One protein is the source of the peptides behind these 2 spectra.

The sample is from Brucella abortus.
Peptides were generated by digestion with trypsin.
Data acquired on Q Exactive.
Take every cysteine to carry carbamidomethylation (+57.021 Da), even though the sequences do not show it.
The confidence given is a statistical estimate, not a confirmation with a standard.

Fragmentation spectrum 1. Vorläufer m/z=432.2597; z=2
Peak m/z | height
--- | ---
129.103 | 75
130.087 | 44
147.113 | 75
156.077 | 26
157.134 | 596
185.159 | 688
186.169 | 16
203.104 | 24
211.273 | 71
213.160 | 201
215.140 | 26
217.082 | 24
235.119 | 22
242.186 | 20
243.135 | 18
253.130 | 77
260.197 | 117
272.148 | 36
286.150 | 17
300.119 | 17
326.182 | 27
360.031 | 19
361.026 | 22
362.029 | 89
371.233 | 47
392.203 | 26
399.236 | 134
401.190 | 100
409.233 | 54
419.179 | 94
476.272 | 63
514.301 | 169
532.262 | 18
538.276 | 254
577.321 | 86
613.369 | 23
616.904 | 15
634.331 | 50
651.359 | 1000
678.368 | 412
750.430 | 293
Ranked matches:
* IVIERPH (99%)
Explained peaks: 156.077 [y1], 213.160 [b2], 235.119 [y2-H2O], 253.130 [y2], 326.182 [y5++], 392.203 [y3-NH3], 399.236 [IER internal], 409.233 [y3], 538.276 [y4], 634.331 [y5-NH3], 651.359 [y5], 750.430 [y6]

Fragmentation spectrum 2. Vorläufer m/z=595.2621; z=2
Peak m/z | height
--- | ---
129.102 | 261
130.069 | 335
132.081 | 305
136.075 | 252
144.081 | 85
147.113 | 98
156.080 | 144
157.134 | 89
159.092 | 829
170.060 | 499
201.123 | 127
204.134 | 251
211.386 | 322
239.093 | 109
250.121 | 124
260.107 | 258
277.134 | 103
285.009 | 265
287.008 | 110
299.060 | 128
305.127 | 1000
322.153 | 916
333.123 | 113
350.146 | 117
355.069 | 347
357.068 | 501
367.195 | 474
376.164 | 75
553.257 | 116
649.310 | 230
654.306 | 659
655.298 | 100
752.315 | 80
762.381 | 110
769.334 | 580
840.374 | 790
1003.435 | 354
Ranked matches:
* WYAN[Deamidated]TGEYGK (99%)
Explained peaks: 129.102 [y1-H2O], 136.075 [Imm-Y], 147.113 [y1], 159.092 [Imm-W], 204.134 [y2], 277.134 [y5++], 322.153 [a2], 350.146 [b2], 367.195 [y3], 376.164 [y7-H2O++], 553.257 [y5], 654.306 [y6], 752.315 [y7-NH3], 769.334 [y7], 840.374 [y8], 1003.435 [y9]

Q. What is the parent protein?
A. Small ribosomal subunit protein uS3 (rpsC, Q57CR4).

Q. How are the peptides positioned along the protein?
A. WYANTGEYGK (22-31), IVIERPH (55-61).

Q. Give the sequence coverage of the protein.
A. 7% of the sequence (17 out of 236 residues).